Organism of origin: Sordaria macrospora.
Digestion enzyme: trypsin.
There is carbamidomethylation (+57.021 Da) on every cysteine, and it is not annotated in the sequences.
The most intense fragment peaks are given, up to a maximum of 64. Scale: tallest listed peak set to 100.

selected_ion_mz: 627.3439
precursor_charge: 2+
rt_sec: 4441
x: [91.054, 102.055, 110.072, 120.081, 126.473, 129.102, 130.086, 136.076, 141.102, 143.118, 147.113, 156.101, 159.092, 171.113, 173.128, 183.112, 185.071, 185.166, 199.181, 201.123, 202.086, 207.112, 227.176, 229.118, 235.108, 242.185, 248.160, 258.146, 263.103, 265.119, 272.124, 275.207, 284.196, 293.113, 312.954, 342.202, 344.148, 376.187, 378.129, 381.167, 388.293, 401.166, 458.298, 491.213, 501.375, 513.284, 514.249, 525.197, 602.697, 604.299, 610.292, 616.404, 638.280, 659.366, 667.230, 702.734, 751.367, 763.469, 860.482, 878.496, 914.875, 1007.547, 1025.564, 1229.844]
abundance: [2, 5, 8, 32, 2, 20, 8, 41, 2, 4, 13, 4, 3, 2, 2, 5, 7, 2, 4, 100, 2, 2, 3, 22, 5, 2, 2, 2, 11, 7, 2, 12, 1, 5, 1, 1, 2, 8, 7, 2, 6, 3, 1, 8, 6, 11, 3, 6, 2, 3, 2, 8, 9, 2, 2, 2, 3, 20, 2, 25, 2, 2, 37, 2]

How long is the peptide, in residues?
Its length is 10 residues.

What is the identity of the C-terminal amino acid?
That is lysine (K).

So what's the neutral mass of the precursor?
1252.673 Da, obtained as 2 × (m/z − 1.00728).

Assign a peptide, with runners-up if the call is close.
DIFDFDLIKK, 0.99

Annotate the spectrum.
| m/z | ion |
|---|---|
| 147.113 | y(1) |
| 275.207 | y(2) |
| 388.293 | y(3) |
| 501.375 | y(4) |
| 616.404 | y(5) |
| 763.469 | y(6) |
| 878.496 | y(7) |
| 1025.564 | y(8) |
| 513.284 | y(8)++ |
| 229.118 | b(2) |
| 376.187 | b(3) |
| 491.213 | b(4) |
| 638.280 | b(5) |
| 129.102 | y(1)-H2O |
| 130.086 | y(1)-NH3 |
| 860.482 | y(7)-H2O |
| 1007.547 | y(8)-H2O |
| 201.123 | a(2) |
| 199.181 | internal-LI-CO |
| 227.176 | internal-LI |
| 235.108 | internal-FD-CO |
| 242.185 | internal-IK |
| 263.103 | internal-FD |
| 342.202 | internal-DLI |
| 378.129 | internal-DFD |
| 525.197 | internal-FDFD |
| 120.081 | imm F |

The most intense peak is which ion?
m/z 201.123 is a(2): the first 2 residues (DI), charge 1+, minus CO.

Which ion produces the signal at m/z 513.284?
m/z: 513.284 | Ion: y(8)++ | Description: the last 8 residues (FDFDLIKK), charge 2+